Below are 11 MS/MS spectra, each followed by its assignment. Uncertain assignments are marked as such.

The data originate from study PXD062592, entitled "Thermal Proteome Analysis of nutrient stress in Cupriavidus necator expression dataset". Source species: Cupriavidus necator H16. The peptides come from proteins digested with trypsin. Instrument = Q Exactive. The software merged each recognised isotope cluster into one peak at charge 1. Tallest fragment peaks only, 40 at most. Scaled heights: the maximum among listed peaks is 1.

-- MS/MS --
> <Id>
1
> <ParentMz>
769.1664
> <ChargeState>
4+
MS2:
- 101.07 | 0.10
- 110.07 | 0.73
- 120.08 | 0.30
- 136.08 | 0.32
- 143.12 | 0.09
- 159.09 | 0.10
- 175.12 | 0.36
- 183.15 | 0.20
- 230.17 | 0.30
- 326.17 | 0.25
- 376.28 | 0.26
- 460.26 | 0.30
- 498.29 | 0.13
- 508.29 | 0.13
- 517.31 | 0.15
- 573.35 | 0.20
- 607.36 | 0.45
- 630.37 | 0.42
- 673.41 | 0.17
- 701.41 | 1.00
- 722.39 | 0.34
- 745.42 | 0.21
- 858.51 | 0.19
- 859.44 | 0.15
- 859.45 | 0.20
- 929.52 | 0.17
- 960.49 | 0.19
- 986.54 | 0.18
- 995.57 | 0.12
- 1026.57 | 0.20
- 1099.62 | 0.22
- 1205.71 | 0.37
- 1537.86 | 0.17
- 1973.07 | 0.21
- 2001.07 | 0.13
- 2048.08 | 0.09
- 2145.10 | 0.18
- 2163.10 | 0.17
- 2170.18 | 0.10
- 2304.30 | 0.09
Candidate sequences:
#1 (tmt)-TEIGAPIDIVLRP(ox)GC(cam)YLTHDVGIYR 65%
Fragment annotation:
701.41  b5
110.07  H immonium
607.36  y5
630.37  b4
175.12  y1
722.39  y6
136.08  Y immonium
230.17  intact tag
460.26  b2
326.17  int PID
1973.07  a16
1026.57  b8
573.35  b3
960.49  y8
2145.10  y18-H2O
673.41  a5
2163.10  y18
859.44  y7
2001.07  b16
508.29  y4
2048.08  y17

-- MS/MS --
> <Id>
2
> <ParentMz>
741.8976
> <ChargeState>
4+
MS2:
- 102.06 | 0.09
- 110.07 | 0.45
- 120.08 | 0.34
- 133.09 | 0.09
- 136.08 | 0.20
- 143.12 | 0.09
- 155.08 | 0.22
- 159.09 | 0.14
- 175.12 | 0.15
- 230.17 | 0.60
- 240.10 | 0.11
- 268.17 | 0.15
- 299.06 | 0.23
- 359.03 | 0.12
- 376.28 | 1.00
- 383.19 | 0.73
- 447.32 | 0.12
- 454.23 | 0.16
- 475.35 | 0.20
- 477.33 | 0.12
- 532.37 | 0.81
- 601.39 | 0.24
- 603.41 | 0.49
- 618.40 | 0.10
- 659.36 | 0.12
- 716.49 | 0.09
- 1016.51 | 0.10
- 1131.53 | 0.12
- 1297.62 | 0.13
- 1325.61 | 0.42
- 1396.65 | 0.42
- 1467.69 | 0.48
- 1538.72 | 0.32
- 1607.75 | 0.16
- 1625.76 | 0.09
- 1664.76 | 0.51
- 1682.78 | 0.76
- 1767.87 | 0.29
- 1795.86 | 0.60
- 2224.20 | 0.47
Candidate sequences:
#1 (tmt)-QWQGTEGN(deam)GHAAASGIPGLDALAGVK(tmt) 85%
#2 (tmt)-Q(deam)WQGTEGNGHAAASGIPGLDALAGVK(tmt) 10%
Fragment annotation for the first candidate:
376.28  y1
532.37  y3
1682.78  b15
383.19  int PGLD
1795.86  b16
230.17  intact tag
1664.76  b15-H2O
603.41  y4
1467.69  b12
110.07  H immonium
1396.65  b11
1325.61  b10
1538.72  b13
1767.87  a16
155.08  int PG
475.35  y2
454.23  int PGLDA
1607.75  b14-H2O
268.17  int GIP
159.09  W immonium
1297.62  a10
1131.53  b8
1016.51  b7
102.06  E immonium
716.49  y5
1625.76  b14

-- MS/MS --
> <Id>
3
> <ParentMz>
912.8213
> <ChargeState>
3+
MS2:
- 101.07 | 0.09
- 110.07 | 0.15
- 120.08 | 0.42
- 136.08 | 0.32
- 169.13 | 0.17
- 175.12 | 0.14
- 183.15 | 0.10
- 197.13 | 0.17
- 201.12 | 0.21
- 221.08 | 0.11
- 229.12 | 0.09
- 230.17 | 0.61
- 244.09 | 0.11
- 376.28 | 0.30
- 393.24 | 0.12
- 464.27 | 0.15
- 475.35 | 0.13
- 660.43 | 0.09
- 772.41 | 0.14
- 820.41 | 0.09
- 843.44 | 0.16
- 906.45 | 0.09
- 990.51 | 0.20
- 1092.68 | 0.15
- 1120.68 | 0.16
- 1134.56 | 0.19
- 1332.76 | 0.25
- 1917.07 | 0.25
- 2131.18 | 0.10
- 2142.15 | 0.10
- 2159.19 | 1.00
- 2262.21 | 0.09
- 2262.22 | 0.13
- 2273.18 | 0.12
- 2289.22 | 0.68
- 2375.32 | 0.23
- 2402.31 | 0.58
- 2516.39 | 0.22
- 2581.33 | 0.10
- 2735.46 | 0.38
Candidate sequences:
#1 (tmt)-YAPTTK(tmt)PDELRADIEMLLSD 80%
Fragment annotation:
2159.19  b15
230.17  intact tag
136.08  Y immonium
1917.07  b13
1332.76  b8
2516.39  b18
1120.68  b6
464.27  b2
1092.68  a6
2273.18  y18
393.24  b1
221.08  y2
2142.15  b15-NH3
2131.18  a15
820.41  y7

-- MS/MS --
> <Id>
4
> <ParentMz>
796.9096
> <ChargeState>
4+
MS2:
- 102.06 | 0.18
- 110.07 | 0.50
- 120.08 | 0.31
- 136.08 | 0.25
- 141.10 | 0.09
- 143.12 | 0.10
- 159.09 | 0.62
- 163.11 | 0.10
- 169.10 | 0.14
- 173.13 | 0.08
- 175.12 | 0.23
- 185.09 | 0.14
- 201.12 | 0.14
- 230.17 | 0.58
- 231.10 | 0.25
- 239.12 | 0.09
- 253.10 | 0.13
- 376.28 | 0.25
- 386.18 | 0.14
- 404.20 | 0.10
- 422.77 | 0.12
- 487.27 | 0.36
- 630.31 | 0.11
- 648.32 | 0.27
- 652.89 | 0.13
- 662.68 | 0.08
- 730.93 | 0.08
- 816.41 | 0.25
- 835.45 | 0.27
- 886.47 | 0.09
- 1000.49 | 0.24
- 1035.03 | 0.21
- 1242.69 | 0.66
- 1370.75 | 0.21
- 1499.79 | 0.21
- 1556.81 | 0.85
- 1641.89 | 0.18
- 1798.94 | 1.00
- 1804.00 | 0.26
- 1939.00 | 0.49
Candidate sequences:
#1 (tmt)-AADK(tmt)PWDGAEGLEWTVPSPAPFHTF 99%
Fragment annotation:
1798.94  b13
1556.81  b11
1242.69  b7
159.09  W immonium
230.17  intact tag
110.07  H immonium
487.27  b3
120.08  F immonium
648.32  y5
835.45  b12^2+
816.41  y7
1000.49  y9
1499.79  b10
1370.75  b9
1035.03  b15-NH3^2+
102.06  E immonium
185.09  int PS
386.18  y3-H2O
169.10  int PA
201.12  int TV
422.77  b4^2+
630.31  y5-H2O
404.20  y3
141.10  int PA-CO
239.12  int HT
173.13  int TV-CO

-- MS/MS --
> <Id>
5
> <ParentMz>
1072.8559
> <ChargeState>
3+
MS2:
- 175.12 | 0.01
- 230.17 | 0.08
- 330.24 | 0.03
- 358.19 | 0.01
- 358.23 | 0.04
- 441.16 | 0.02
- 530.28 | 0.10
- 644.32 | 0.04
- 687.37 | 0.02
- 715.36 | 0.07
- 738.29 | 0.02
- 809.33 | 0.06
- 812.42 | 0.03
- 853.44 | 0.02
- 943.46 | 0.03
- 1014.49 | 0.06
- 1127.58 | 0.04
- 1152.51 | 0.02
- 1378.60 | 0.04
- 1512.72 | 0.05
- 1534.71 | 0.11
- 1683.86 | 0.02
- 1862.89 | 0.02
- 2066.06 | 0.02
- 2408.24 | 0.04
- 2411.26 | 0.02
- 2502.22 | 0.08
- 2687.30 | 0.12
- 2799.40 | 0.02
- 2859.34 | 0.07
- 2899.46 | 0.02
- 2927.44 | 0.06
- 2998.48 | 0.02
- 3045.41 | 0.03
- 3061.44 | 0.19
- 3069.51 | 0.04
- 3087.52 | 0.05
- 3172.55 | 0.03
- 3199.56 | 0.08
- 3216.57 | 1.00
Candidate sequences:
#1 (tmt)-QGDNAPMALVELVDRPEITEAPAEEAAE + a sodium ion in place of a proton (+21.982 Da) (site open) 90%
Fragment annotation:
3216.57  precursor
2687.30  y25
1534.71  y14
530.28  b3
230.17  intact tag
2502.22  y23
715.36  b5
2859.34  y27
2927.44  b25
809.33  y8
1014.49  b8
1127.58  b9
1378.60  y13
3069.51  b27
358.23  b1
644.32  b4
2408.24  b20
330.24  a1
943.46  b7
812.42  b6
738.29  y7
687.37  a5
1152.51  y11
2899.46  a25
441.16  y4
2998.48  b26

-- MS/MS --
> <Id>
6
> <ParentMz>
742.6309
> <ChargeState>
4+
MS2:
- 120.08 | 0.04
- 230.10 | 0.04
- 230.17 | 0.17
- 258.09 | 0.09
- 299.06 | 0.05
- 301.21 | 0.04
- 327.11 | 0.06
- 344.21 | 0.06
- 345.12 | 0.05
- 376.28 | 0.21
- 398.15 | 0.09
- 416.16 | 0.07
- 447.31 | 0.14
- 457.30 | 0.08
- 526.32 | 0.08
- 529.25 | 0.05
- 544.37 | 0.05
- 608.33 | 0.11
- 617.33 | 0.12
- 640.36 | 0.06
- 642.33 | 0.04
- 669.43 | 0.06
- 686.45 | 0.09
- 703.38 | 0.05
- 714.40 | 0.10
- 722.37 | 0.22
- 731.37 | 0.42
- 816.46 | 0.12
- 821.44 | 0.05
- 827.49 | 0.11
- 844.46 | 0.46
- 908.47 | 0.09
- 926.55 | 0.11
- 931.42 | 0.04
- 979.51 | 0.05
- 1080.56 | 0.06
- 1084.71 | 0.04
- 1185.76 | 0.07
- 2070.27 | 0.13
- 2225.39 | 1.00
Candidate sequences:
#1 (tmt)-NLC(cam)NIPC(cam)SALLSSDITASVN(deam)C(cam)AK(tmt) 95%
Fragment annotation:
844.46  b5
731.37  b4
722.37  y4
376.28  y1
230.17  intact tag
447.31  y2
816.46  a5
617.33  b3
908.47  y6
457.30  b2
416.16  int PC(cam)SA
327.11  int PC(cam)S-H2O
1080.56  y8
344.21  b1
979.51  y7
345.12  int PC(cam)S
529.25  int PC(cam)SAL
821.44  y5
703.38  a4
642.33  int PC(cam)SALL

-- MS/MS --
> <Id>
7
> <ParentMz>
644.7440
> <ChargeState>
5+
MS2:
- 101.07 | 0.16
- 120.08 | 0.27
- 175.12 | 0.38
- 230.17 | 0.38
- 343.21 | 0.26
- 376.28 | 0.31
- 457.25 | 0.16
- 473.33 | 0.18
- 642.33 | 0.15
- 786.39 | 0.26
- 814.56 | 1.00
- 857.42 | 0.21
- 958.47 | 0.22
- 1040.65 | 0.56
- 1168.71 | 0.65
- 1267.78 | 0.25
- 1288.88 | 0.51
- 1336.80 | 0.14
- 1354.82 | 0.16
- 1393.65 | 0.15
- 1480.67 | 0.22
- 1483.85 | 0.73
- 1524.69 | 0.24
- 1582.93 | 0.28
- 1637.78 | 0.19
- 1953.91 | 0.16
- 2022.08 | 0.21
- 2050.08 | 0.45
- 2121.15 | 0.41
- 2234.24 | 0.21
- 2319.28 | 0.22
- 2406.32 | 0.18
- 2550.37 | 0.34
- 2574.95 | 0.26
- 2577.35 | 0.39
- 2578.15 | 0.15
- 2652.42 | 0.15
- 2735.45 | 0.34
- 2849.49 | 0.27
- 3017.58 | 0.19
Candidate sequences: not identified

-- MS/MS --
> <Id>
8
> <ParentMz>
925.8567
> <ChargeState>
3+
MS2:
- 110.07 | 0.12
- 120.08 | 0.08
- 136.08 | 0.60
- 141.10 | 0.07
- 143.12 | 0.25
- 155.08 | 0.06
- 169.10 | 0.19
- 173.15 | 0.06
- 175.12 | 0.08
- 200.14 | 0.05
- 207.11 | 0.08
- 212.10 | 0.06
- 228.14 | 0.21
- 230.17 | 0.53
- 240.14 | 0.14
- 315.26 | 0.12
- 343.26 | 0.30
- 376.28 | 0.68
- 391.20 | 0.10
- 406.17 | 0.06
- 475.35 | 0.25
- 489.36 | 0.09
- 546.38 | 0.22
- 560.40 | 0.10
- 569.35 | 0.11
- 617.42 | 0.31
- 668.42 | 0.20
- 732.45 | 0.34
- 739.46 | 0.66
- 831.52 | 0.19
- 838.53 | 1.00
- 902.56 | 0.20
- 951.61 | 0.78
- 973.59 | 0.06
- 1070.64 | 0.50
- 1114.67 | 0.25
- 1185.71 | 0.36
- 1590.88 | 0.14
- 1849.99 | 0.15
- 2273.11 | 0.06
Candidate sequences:
#1 (tmt)-LPEVAVLYAYGNANPAAVDAAVK(tmt) at M+1 99%
Fragment annotation:
838.53  b6
951.61  b7
376.28  y1
739.46  b5
136.08  Y immonium
230.17  intact tag
1070.64  y9
1185.71  b9
732.45  y5
617.42  y4
343.26  b1
1114.67  b8
475.35  y2
546.38  y3
668.42  b4
902.56  y7
169.10  int PA
831.52  y6
240.14  int PAA
1590.88  b13
315.26  a1
569.35  b3
141.10  int PA-CO
212.10  int NP
973.59  y8
406.17  int AYGN

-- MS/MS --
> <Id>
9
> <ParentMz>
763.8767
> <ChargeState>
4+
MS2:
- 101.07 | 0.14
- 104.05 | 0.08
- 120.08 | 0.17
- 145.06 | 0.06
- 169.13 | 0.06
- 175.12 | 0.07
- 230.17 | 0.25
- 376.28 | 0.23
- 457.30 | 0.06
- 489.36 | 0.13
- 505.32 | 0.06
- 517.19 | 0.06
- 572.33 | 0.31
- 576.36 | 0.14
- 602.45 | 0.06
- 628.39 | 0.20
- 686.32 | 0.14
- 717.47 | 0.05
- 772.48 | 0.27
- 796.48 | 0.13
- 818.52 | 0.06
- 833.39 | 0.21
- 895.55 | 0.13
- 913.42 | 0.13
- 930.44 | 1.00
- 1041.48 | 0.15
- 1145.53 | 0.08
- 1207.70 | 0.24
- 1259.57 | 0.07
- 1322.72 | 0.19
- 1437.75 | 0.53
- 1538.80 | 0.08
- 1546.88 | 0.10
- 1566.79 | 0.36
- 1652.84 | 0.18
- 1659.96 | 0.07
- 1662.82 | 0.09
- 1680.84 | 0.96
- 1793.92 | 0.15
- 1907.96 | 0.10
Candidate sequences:
#1 (tmt)-GGLDFMK(tmt)DDENINSQPFMH(cam)WR 70%
Fragment annotation:
930.44  y6
1680.84  b11
1437.75  b9
1566.79  b10
572.33  b4
230.17  intact tag
1207.70  b7
833.39  y5
1322.72  b8
1652.84  a11
120.08  F immonium
1041.48  y7-NH3
1793.92  b12
686.32  y4
101.07  Q immonium
913.42  y6-NH3
1907.96  b13
1662.82  b11-H2O
104.05  M immonium
1145.53  y8
1538.80  a10
1259.57  y9
175.12  y1
457.30  b3

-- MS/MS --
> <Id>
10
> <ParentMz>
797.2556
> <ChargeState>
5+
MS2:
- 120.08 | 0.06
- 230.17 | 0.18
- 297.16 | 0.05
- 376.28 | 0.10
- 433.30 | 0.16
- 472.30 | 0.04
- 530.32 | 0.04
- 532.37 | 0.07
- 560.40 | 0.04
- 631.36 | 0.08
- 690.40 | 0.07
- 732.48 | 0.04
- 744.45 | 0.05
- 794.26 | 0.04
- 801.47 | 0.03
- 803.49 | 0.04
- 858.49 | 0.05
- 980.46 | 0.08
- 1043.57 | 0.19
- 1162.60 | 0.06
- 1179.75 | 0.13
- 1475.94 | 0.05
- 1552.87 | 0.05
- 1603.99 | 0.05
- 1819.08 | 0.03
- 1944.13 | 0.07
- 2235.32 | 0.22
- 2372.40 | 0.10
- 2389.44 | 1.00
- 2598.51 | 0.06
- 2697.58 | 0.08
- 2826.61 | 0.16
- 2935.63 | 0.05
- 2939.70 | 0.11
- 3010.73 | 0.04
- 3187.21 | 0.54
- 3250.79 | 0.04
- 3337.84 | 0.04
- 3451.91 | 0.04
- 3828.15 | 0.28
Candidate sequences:
#1 (tmt)-SNVTLGGNAIEVAGK(tmt)FPQAGDK(tmt)APAFSLVGK(tmt) with a sodium ion in place of a proton (+21.982 Da); the site is not settled 90%
Fragment annotation:
1043.57  b9
230.17  intact tag
2826.61  y21
433.30  y2
2939.70  y22
376.28  y1
631.36  b4
2697.58  y20
532.37  y3
2598.51  y19
120.08  F immonium
297.16  int PQA
858.49  b7
744.45  b5
1475.94  y10
2935.63  b23
3337.84  b27
732.48  y5
3010.73  y23
530.32  b3
3250.79  b26
801.47  b6

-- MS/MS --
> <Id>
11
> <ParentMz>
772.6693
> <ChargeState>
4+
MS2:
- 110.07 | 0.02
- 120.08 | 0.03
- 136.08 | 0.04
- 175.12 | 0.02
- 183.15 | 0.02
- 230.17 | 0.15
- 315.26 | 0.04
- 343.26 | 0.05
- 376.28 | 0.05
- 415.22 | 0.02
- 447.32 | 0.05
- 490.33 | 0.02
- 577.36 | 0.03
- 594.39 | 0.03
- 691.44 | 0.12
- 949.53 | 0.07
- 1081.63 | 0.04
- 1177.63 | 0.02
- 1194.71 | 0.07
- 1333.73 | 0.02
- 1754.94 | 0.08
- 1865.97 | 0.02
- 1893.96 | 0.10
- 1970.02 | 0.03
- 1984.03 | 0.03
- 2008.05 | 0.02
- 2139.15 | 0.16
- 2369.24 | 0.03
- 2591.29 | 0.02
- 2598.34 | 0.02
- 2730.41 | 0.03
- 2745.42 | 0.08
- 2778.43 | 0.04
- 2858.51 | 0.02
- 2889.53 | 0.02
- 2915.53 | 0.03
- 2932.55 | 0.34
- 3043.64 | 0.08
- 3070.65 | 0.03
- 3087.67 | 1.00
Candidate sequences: none found